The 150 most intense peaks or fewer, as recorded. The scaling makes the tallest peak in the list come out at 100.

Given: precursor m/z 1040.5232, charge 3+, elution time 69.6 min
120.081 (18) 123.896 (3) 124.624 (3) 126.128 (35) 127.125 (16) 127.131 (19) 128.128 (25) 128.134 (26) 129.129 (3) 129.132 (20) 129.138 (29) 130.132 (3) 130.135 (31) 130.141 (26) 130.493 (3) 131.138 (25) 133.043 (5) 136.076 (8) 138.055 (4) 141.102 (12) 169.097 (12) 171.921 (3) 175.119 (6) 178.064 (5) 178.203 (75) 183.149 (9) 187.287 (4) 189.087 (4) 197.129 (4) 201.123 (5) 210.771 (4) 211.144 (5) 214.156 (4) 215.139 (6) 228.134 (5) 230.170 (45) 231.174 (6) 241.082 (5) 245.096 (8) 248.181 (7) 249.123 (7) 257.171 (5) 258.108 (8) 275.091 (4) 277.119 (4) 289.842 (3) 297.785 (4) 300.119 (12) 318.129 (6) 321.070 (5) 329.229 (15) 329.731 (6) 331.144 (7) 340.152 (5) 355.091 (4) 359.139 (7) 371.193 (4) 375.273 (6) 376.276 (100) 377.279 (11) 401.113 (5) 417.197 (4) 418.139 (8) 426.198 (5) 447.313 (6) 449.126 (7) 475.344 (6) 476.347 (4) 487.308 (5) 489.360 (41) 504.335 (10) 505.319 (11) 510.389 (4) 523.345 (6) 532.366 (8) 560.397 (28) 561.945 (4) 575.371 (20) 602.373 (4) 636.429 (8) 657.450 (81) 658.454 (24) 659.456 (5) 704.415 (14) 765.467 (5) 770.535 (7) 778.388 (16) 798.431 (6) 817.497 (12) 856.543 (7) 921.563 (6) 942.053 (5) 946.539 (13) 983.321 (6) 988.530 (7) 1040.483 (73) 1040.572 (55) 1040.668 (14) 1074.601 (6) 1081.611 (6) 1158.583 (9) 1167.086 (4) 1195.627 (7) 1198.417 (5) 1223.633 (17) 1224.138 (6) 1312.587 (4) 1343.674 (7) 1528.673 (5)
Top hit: TSEVQELQNDLDRETSSLQELEAQK[TMT6plex], very high
Mods: a TMT 6/10/11-plex tag on K25; Calculated mass: 3118.5469 Da; Error: +0.3 ppm; Intensity explained: 42%; Bonds covered: 13 of 24; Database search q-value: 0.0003; Species: Mus musculus
Assigned peaks: y_1 at 376.276, intact tag at 230.170, reporter ion at 126.128, reporter ion at 130.135, reporter ion at 129.138, reporter ion at 130.141, reporter ion at 128.134, reporter ion at 131.138, reporter ion at 128.128, reporter ion at 129.132, y_3 at 575.371, reporter ion at 127.131, y_19²⁺ at 1223.633, reporter ion at 127.125, y_4 at 704.415, y_6 at 946.539, b_3-H2O at 300.119, y_5 at 817.497, y_1 iso1 at 377.279, y_2 at 504.335, y_18-NH3²⁺ at 1158.583, y_15²⁺ at 988.530, y_21-NH3²⁺ at 1343.674, intact tag iso1 at 231.174, y_7 at 1074.601, y_19²⁺ iso1 at 1224.138, b_3 at 318.129, y_2-NH3 at 487.308, b_4 at 417.197, b_2 at 189.087, int(QEL) at 371.193, y_18²⁺ at 1167.086, reporter ion at 130.132, reporter ion at 129.129

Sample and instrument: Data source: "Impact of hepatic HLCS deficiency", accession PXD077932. The material is from Mus musculus. Recorded for this sample: run type: fraction series; material: liver; genotype: Hlcs floxed; time: 24 h fasted; tmt mix: eGFP-injected control and iCre-injected Hlcs liver knockout; fraction: 6. Cleaved with trypsin. Mass spectrometer: Orbitrap Fusion Lumos. Fragmentation method: HCD.